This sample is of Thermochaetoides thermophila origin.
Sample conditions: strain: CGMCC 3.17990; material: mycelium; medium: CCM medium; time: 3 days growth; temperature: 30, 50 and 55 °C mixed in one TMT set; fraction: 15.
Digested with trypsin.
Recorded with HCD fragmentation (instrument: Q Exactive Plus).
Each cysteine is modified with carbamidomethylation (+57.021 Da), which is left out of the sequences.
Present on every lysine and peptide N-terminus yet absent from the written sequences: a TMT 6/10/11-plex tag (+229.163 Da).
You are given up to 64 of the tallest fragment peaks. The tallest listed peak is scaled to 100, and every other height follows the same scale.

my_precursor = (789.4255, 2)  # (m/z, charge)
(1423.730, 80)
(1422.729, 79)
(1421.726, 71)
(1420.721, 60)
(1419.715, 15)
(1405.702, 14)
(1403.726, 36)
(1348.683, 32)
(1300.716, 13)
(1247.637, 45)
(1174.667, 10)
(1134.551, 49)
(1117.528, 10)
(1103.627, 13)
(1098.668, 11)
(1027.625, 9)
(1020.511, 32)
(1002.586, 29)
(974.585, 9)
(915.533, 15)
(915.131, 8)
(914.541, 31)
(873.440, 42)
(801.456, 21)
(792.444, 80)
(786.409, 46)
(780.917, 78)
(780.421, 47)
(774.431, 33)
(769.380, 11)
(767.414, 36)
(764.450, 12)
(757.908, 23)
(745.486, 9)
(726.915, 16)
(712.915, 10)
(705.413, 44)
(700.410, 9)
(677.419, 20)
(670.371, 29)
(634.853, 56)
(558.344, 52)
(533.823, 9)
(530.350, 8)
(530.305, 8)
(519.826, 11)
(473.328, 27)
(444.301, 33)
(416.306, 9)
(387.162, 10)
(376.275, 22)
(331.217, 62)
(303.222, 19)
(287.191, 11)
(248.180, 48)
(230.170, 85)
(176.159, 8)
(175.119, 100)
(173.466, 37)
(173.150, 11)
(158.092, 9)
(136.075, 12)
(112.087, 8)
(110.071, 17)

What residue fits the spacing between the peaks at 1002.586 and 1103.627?
The interval measures 101.041 and matches threonine (T), residue mass 101.048.

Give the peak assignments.
y1 +R = 175.119; y7 = 786.409; y8 +S = 873.440; y9 +F = 1020.511; y10 +N = 1134.551; y11 +L = 1247.637; b1 +T = 331.217; b2 +L = 444.301; b3 +N = 558.344; b4 +F = 705.413; b5 +S = 792.444; b7 +PI = 1002.586; b8 +T = 1103.627; b9 +A = 1174.667; b11 +ND = 1403.726; y1-NH3 = 158.092; y3-NH3 = 387.162; y7-NH3 = 769.380; y10-NH3 = 1117.528; b5-H2O = 774.431; a1 = 303.222; a2 = 416.306; a3 = 530.350; a4 = 677.419; a5 = 764.450; a7 = 974.585; p-H2O^2 = 780.421; p-NH3^2 = 780.917; immonium R-NH3 = 112.087; whole tag = 230.170

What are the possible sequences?
TLNFSPITANDR [very strong]

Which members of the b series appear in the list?
b1, b2, b3, b4, b5, b7, b8, b9 and b11.